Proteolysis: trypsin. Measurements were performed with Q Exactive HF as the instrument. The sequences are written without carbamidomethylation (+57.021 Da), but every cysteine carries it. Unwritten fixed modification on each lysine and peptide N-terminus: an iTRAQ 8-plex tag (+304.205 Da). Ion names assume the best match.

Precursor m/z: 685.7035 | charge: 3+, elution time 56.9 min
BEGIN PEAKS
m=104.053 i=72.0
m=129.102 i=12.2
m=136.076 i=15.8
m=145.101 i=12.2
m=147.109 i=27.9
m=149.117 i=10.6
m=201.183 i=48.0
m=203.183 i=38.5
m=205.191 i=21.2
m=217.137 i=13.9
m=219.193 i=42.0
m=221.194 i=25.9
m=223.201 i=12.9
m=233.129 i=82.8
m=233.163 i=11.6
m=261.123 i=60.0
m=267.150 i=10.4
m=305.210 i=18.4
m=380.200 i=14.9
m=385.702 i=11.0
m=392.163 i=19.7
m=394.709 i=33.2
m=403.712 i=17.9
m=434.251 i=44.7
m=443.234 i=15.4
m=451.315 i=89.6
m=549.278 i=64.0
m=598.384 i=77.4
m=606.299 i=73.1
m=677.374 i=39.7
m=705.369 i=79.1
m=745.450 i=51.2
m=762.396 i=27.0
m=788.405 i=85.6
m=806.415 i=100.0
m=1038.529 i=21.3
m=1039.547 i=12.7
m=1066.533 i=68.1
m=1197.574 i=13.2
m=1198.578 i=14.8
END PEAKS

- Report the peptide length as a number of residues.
  Peptide length = 12 residues.

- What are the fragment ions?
  y1 +K (451.32), y2 +F (598.38), y3 +F (745.45), b1 +E (434.25), b2 +D (549.28), b3 +G (606.30), b4 +V (705.37), b5 +T (806.42), b7 +PY (1066.53), b8 +M (1197.57), b5-H2O (788.41), a4 (677.37), a7 (1038.53), internal PY-CO (233.13), internal PY (261.12), internal PYM (392.16), immonium M (104.05), immonium Y (136.08), cleaved tag (305.21), b8 M+1 (1198.58)

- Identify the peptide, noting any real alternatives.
  EDGVTPYMIFFK
Certainty: 99%

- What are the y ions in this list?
  y1, y2 and y3.

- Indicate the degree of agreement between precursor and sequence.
  A theoretical m/z of 685.7075 puts the error at -5.9 ppm.